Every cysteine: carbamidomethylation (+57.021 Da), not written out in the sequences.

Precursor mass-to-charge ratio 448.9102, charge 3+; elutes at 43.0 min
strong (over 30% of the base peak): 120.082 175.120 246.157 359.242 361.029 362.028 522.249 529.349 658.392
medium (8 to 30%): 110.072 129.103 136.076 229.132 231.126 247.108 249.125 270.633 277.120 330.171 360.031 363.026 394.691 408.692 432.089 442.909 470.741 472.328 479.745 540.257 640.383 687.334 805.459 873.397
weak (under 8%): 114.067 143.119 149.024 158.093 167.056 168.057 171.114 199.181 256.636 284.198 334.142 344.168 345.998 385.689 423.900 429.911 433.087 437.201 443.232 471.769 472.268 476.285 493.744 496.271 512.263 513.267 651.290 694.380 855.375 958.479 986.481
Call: (pyro)-QYKHFEGLIAR [confident, 99%]
Formula: C63H93N17O16 | Calculated monoisotopic mass: 1343.6986 Da | Mass error: +7.5 ppm | Matched intensity: 66% | Bond coverage: 8 of 10 | Protein: Exocyst complex component 1 (EXOC1, Q9NV70) | Position in protein: 857-867 | Observed mass: 1343.709 Da
Peak labels:
mz,ion
529.349,y5+
120.082,imm F
359.242,y3+
522.249,b4-H2O+
658.392,y6+
246.157,y2+
175.120,y1+
247.108,a2+
687.334,b5+
472.328,y4+
110.072,imm H
540.257,b4+
640.383,y6-H2O+
442.909,prec-H2O+++
408.692,b6++
229.132,y2-NH3+
249.125,internal FE-CO
270.633,b4++
805.459,y7+
277.120,internal FE
873.397,b7+
136.076,imm Y
986.481,b8+
143.119,internal GL-CO
437.201,b7++
158.093,y1-NH3+
443.232,prec-NH3+++
171.114,internal GL
493.744,b8++
344.168,b5++
284.198,internal GLI
855.375,b7-H2O+
334.142,internal FEG
512.263,a4+
471.769,y8++
958.479,a8+

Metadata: The sample originates from Homo sapiens. Peptides were generated by digestion with trypsin. Frag. method: HCD.